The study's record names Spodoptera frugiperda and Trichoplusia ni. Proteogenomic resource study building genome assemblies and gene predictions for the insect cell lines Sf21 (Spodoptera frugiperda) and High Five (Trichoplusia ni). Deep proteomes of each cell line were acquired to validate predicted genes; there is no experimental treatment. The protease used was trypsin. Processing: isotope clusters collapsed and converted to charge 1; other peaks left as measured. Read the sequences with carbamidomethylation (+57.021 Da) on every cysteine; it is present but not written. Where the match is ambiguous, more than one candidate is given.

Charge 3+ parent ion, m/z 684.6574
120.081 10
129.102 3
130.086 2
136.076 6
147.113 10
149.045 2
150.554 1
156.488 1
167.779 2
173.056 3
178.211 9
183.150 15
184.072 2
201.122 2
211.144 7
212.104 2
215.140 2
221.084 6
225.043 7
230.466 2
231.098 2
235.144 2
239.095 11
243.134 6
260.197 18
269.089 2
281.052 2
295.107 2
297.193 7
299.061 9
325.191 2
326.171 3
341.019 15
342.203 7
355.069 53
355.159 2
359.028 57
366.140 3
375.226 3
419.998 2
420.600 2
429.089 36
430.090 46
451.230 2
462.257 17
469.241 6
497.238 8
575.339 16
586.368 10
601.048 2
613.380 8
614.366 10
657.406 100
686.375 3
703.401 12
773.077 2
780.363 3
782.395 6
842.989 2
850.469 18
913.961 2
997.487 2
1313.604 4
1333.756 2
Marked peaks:
120.081: F immonium
129.102: y(1)-H2O
130.086: y(1)-NH3
147.113: y(1)
173.056: b(2)
212.104: int. GGP
260.197: y(2)
269.089: b(4)-H2O
366.140: b(5)-H2O
375.226: y(3)
462.257: y(4)
469.241: a(6)
497.238: b(6)
575.339: y(5)
686.375: y(6)-NH3
703.401: y(6)
850.469: y(7)
997.487: y(8)
1313.604: y(11)
Suggested sequence: GDGGPILESNDM[+15.9949]FQLSDIK (confidence 0.99)
PTMs: oxidation on M12
Chemical formula: C87H138N22O33S
Calculated mass: 2050.9517 Da
Precursor error: -0.7 ppm
Explained intensity: 23%
Protein match: Putative rRNA methyltransferase (LOC113506023, A0A7E5WV27)
Position in protein: 395-413
Measured neutral mass: 2050.950 Da